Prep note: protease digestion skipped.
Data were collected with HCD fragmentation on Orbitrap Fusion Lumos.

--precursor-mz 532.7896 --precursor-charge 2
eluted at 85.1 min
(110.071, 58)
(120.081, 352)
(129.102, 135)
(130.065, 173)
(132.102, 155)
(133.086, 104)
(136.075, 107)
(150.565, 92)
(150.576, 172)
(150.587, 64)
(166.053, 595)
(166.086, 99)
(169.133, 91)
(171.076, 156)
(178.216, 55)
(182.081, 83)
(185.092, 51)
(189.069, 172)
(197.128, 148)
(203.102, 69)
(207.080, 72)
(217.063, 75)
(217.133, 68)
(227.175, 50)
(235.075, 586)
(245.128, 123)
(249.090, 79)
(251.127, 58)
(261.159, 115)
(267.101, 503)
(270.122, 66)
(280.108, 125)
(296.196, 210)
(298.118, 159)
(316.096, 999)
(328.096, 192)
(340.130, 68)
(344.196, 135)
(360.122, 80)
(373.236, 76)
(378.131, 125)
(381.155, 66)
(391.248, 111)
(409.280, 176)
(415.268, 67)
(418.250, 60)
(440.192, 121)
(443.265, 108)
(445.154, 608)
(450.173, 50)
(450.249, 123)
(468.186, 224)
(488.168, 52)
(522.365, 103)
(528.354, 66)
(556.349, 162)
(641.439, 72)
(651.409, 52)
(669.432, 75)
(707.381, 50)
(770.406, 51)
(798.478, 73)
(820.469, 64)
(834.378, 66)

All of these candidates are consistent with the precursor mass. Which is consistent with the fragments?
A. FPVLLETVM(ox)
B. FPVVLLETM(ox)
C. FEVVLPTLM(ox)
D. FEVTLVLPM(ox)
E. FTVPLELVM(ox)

Best fit: B

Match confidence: high
Explained peaks: y1 (166.053), y2 (267.101), b2 (245.128), b3 (344.196), b4 (443.265), b5 (556.349), b6 (669.432), b7 (798.478), y2-CH4SO (203.102), y2-H2O (249.090), y3-H2O (378.131), a2 (217.133), a4 (415.268), a5 (528.354), a6 (641.439), internal PVV (296.196), internal PVVL (409.280), internal PVVLL (522.365), internal PVVLLE (651.409), Imm-F (120.081)